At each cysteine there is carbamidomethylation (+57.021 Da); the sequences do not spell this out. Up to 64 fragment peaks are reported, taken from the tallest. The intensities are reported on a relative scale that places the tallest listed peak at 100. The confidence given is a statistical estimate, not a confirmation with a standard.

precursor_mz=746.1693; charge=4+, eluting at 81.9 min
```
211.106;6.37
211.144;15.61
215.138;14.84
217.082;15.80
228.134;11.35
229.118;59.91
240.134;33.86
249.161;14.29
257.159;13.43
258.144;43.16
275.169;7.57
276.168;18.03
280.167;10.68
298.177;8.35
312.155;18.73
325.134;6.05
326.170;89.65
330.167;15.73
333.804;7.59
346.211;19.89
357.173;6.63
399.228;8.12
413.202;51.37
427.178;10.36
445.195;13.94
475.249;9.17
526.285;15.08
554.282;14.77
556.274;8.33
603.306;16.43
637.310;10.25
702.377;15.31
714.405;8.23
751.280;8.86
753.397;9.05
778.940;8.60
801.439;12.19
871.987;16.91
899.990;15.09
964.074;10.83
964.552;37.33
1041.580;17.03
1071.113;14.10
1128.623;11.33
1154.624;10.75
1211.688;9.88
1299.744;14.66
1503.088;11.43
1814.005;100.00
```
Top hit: TVSPLDIDTIIASVEKTGRAIVVQEAQK, probability 90%
Modifications: none | Cleavages seen: 12 of 27 | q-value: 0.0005
Peaks accounted for: y2 275.169, y3 346.211, y4 475.249, y5 603.306, y6 702.377, y7 801.439, y12 1299.744, y14++ 778.940, y16++ 871.987, y17 1814.005, y20++ 1071.113, y20+++ 714.405, y21++ 1128.623, y2-H2O 257.159, y2-NH3 258.144, int. SPL 298.177, int. IDT-H2O 312.155, int. PLD 326.170, int. IDT 330.167, int. VQE 357.173, int. SPLD 413.202, int. PLDID 554.282

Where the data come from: Experimental condition: organism: Bacillus sp. Proteolysis: trypsin.